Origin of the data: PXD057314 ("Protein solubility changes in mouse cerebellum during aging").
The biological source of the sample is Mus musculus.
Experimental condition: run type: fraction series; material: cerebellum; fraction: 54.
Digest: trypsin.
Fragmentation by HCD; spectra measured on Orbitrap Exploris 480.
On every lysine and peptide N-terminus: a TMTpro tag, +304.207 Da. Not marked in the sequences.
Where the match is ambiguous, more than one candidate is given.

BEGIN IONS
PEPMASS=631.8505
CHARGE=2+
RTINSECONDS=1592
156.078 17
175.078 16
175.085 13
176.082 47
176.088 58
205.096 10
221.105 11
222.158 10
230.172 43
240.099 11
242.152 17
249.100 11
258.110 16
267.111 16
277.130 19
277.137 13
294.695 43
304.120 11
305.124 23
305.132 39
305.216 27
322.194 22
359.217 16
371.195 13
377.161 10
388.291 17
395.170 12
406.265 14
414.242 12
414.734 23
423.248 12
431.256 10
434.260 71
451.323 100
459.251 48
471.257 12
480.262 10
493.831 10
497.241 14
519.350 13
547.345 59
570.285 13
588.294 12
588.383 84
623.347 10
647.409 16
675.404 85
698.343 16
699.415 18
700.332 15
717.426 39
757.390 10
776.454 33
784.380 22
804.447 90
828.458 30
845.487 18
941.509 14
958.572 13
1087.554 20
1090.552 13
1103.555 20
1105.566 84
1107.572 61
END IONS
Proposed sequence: ELQHEFR, probability 0.70; else ELQEHFR, probability 0.25
Two adjacent residues could be the other way round.
Annotation (best match):
588.294  y4+
434.260  b1+ +E
547.345  b2+ +L
675.404  b3+ +Q
941.509  b5+ +HE
471.257  b5++
570.285  y4-H2O+
698.343  y5-H2O+
406.265  a1+
519.350  a2+
647.409  a3+
305.216  intact tag